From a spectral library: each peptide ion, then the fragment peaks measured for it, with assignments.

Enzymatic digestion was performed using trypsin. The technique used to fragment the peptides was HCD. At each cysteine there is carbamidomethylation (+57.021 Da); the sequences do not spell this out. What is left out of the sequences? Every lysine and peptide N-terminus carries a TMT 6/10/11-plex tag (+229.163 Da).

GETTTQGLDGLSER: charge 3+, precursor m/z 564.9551
110.070 10
112.086 5 imm R-NH3
116.070 5
119.081 8
120.080 9
139.085 6
141.065 5
143.117 23 internal GL-CO
158.091 14 y1-NH3
167.080 19
171.111 8 internal GL
175.118 46 y1
185.091 7
186.086 6 internal QG
189.086 6 internal SE-CO
217.080 10 internal SE
230.112 8 internal TQ
230.169 21 tag ion
269.123 6
282.651 5
286.138 9 internal GLD
287.133 8 y2-NH3
287.190 13 b1
291.656 18
304.159 8 y2
328.182 9
342.179 16
350.693 13
351.184 13
363.719 11
374.164 12 y3-NH3
376.273 7
388.237 13 a2
391.191 21 y3
416.231 44 b2
473.252 7
478.739 5 y9-H2O(2+)
489.284 15 a3
499.268 18 b3-H2O
504.274 8 y4
517.278 47 b3
556.289 5
561.295 100 y5
574.299 17
590.330 20 a4
600.314 41 b4-H2O
618.325 44 b4
655.358 8
657.333 7
658.308 6 y6-H2O
659.293 4 y6-NH3
675.344 9
676.320 72 y6
691.377 12 a5
701.361 26 b5-H2O
719.371 21 b5
736.398 7
789.403 13 y7
819.435 6
829.415 4 b6-H2O
846.424 53 y8
904.450 20 b7
957.456 11 y9-NH3
974.481 7 y9
Confidence: near certain

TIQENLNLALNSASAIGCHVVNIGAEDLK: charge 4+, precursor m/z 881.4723
110.070 40 imm H
120.080 23
133.085 16
141.054 13
175.118 22
183.148 20
200.138 11 internal NL-CO
202.081 11 internal NS
211.143 20
227.102 20
228.133 29 internal NL
230.169 85 tag ion
248.180 23
272.122 13
274.102 16
283.139 13
331.216 11 b1
340.184 20
343.252 13
359.238 14
376.273 99 y1
408.224 27
442.320 35
444.300 37 b2
454.185 14 internal GCHV
464.766 33
489.356 61 y2
513.273 16
546.376 21
555.403 12
569.816 12
571.362 28
572.359 59 b3
578.328 89
604.383 32 y3
605.335 13
670.430 44
672.428 37
674.436 13
697.372 11
701.399 43 b4
729.448 40
733.427 21 y4
780.378 14
802.493 16
804.461 13 y5
815.440 100 b5
828.516 24
861.481 68 y6
928.516 33 b6
943.541 77
974.567 14 y7
993.650 14
1042.561 77 b7
1051.556 82
1088.610 35 y8
1141.672 16
1142.676 17
1155.649 21 b8
1187.676 33 y9
1226.682 23 b9
1286.746 17 y10
1315.709 17
1390.732 42
Confidence: near certain

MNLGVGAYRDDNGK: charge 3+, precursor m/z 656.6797
110.070 18
120.080 5
136.075 28 imm Y
167.023 5
176.158 7
186.151 7
188.159 11
200.137 6
203.510 5
228.133 8 internal VGA
230.169 100 tag ion
248.179 10
273.211 5
301.206 7
333.213 12 a1
343.253 6
361.208 10 b1
376.273 19 y1
394.454 5
433.294 8 y2
447.257 5 a2
475.250 20 b2
542.346 10
547.335 18 y3
560.337 7 a3
586.337 5
588.333 8 b3
590.311 5
621.354 5
629.466 5
645.355 26 b4
654.336 6
662.360 10 y4
671.388 6
675.358 6
697.326 11
711.348 12 b11(2+)
716.427 9 a5
734.378 6
744.417 5 b5
758.420 6
777.389 11 y5
797.380 7
801.445 12 b6
804.411 5 y13(2+)
805.888 8
820.265 6
870.437 6
872.480 8 b7
898.449 6
905.957 12
906.453 27
947.448 6
1155.610 5
1207.589 8 y9-NH3
1224.601 5 y9
1264.574 6
1586.401 5
1610.999 5
1651.787 6
1653.778 6
1654.778 6
1656.785 6
1657.796 12
Confidence: near certain